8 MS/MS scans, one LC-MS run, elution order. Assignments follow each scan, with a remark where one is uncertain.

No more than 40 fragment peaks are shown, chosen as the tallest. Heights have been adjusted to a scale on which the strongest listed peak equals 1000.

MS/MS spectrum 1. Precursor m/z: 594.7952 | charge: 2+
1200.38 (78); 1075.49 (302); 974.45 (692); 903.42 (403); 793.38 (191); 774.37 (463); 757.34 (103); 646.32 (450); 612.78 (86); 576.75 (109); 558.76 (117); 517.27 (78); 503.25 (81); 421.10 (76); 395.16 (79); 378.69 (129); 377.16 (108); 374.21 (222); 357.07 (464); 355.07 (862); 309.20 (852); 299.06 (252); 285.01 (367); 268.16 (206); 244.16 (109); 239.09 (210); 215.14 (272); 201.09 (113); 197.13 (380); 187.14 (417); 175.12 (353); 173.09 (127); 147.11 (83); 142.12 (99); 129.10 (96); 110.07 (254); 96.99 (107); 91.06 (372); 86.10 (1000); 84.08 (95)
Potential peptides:
- ITAEQE(+14.02)EAQR, 55%
- ITAEQEE(+14.02)AQR, 35%
The peaks do not settle the modification site.
Marked peaks for the first candidate:
86.10  Imm-L/I
173.09  internal TA
175.12  y1
187.14  a2
197.13  b2-H2O
201.09  internal AE
215.14  b2
268.16  b3-H2O
374.21  y3
378.69  y6-H2O²⁺
503.25  y4
646.32  y5
757.34  y6-NH3
774.37  y6
903.42  y7
974.45  y8
1075.49  y9

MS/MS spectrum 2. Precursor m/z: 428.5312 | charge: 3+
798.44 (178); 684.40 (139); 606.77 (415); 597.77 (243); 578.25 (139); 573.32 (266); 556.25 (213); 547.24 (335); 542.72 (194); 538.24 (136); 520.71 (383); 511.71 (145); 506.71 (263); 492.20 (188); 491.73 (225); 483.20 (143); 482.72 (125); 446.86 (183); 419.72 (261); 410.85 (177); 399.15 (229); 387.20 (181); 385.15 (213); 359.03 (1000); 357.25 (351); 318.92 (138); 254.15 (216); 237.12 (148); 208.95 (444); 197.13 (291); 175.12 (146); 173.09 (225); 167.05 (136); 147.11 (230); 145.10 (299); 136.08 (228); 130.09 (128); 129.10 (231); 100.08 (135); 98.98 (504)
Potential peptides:
- ATESLQEVSGPK with a calcium ion in place of two protons (+37.947 Da) (unlocalised), 35%
Marked peaks:
129.10  y1-H2O
130.09  y1-NH3
145.10  a2
147.11  y1
173.09  b2
482.72  y9-H2O²⁺
491.73  y9²⁺
547.24  y10-H2O²⁺
556.25  y10²⁺
597.77  y11-H2O²⁺
606.77  y11²⁺

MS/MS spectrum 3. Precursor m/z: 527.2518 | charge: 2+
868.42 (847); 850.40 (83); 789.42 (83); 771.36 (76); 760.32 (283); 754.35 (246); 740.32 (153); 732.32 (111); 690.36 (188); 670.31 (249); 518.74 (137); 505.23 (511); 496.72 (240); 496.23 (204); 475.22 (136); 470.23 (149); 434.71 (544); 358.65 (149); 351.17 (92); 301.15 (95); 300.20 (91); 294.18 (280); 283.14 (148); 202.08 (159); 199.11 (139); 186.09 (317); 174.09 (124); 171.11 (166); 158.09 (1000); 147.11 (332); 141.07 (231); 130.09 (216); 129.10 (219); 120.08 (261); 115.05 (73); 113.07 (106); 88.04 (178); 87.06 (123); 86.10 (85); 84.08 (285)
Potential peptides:
- NAPTPQEFK and a sodium ion in place of a proton (+21.982 Da), position not fixed by the fragments, 90%
Marked peaks:
84.08  Imm-K-NH3
87.06  a1
120.08  Imm-F
129.10  y1-H2O
130.09  y1-NH3
147.11  y1
158.09  a2
171.11  internal PT-CO
186.09  b2
199.11  internal PT
283.14  b3
294.18  y2
434.71  y7²⁺
470.23  y8²⁺
518.74  precursor-NH3²⁺
670.31  y5
732.32  a7
760.32  b7
771.36  y6
850.40  y7-H2O
868.42  y7

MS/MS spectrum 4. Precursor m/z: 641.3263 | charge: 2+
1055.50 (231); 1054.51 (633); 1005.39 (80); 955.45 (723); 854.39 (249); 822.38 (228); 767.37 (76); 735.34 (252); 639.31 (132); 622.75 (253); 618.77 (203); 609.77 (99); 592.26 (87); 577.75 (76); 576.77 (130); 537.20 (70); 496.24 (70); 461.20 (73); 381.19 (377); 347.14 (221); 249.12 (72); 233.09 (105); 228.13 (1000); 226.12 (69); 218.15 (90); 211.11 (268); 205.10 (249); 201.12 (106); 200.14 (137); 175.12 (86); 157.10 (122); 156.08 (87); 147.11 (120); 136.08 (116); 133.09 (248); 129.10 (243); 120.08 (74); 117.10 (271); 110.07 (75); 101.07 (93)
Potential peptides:
- VQVTSQE(+14.02)YSAR, 90%
Chemical formula: C54H88N16O20; Precursor error: +1.5 ppm; Backbone bonds with an ion: 7 of 10
Marked peaks:
101.07  Imm-Q
136.08  Imm-Y
175.12  y1
200.14  a2
201.12  internal VT
211.11  b2-NH3
228.13  b2
496.24  y4
639.31  y5
767.37  y6
854.39  y7
955.45  y8
1054.51  y9

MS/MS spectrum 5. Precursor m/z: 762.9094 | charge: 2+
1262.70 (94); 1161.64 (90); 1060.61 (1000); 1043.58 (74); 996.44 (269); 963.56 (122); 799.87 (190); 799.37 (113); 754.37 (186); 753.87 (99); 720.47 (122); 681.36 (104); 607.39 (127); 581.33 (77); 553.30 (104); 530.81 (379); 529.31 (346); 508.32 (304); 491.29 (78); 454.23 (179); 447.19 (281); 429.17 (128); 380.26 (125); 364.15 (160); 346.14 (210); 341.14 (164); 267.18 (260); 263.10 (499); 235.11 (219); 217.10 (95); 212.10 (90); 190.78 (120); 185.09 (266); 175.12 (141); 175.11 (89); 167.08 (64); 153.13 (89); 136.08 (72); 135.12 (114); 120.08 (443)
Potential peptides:
- FDTTPNELVQLNK(+6.02), 99%
Chemical formula: C61[13C]6H107N17O23; Precursor error: +7.6 ppm; Backbone bonds with an ion: 10 of 12
Marked peaks:
120.08  Imm-F
135.12  y1-H2O
153.13  y1
212.10  internal PN
235.11  a2
263.10  b2
267.18  y2
341.14  internal PNE
346.14  b3-H2O
364.15  b3
380.26  y3
447.19  b4-H2O
454.23  internal PNEL
491.29  y4-NH3
508.32  y4
530.81  y9²⁺
553.30  internal PNELV
581.33  y10²⁺
607.39  y5
681.36  internal PNELVQ
720.47  y6
963.56  y8
1043.58  y9-NH3
1060.61  y9
1161.64  y10
1262.70  y11

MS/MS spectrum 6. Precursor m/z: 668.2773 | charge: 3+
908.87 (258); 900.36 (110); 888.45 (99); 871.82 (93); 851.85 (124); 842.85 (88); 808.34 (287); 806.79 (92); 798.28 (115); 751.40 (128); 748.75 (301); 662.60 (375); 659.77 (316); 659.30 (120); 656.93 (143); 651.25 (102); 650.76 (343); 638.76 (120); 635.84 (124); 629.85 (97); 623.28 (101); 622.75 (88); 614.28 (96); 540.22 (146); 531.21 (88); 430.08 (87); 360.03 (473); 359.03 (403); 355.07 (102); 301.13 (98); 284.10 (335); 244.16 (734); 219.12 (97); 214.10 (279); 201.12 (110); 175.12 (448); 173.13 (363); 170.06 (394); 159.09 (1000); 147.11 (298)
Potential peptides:
- WNSPAEEGLSDC(+57.02)EVFPK with a calcium ion in place of two protons (+37.947 Da) (unlocalised), 40%
Marked peaks:
147.11  y1
159.09  Imm-W
173.13  internal LS-CO
201.12  internal LS
244.16  y2
284.10  b2-NH3
301.13  b2
650.76  y11-H2O²⁺
651.25  y11-NH3²⁺
659.77  y11²⁺
662.60  precursor-NH3³⁺
808.34  y14²⁺
851.85  y15²⁺
900.36  y16-NH3²⁺
908.87  y16²⁺

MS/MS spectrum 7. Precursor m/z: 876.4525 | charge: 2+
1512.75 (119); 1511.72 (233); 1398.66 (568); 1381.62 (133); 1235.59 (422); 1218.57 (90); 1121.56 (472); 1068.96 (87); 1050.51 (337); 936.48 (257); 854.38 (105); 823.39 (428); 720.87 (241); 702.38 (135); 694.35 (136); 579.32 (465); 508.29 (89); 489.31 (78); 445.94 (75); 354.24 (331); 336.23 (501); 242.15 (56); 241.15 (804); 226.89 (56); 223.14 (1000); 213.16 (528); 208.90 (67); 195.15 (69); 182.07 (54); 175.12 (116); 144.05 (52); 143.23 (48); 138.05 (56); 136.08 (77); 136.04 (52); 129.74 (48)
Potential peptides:
- (+26.02)-LTIYNANIEDAGIYR, 85%
Precursor error: +0.8 ppm; Backbone bonds with an ion: 11 of 14
Marked peaks:
136.08  Imm-Y
175.12  y1
213.16  a2
223.14  b2-H2O
241.15  b2
336.23  b3-H2O
354.24  b3
508.29  y4
579.32  y5
694.35  y6
702.38  b6
823.39  y7
936.48  y8
1050.51  y9
1121.56  y10
1218.57  y11-NH3
1235.59  y11
1381.62  y12-NH3
1398.66  y12
1511.72  y13

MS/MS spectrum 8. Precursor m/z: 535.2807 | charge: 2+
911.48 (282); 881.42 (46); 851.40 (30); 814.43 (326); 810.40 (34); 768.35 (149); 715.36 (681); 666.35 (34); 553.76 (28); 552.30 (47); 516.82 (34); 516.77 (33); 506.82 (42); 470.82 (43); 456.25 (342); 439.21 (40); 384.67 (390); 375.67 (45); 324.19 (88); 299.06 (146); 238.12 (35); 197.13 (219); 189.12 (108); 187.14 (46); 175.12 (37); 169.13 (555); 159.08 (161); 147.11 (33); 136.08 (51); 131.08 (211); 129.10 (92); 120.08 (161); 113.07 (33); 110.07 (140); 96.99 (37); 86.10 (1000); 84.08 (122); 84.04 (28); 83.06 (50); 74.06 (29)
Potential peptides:
- ASPVYLDILG with a sodium ion in place of a proton (+21.982 Da); the site is not settled, 90%
Marked peaks:
86.10  Imm-L/I
131.08  a2
136.08  Imm-Y
159.08  b2
169.13  internal PV-CO
189.12  y2
197.13  internal PV
238.12  b3-H2O
439.21  y4
552.30  y5
715.36  y6
768.35  b7
814.43  y7
881.42  b8
911.48  y8

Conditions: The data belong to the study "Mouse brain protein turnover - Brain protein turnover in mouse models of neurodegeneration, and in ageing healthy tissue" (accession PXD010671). The origin of the sample is Mus musculus. The study combines metabolic labelling of live mice with heavy lysine (K6) and proteomic profiling to measure protein turnover and abundance in brain and spinal cord. Mouse models of neurodegeneration (TgCRND8, App NL-F knockin, SOD1-G93A) at presymptomatic and symptomatic ages are compared with age-matched wild-type mice, and ageing wild-type mice are also compared. The proteins were cleaved with trypsin. The measurements used Q Exactive as the mass spectrometer and HCD for fragmentation.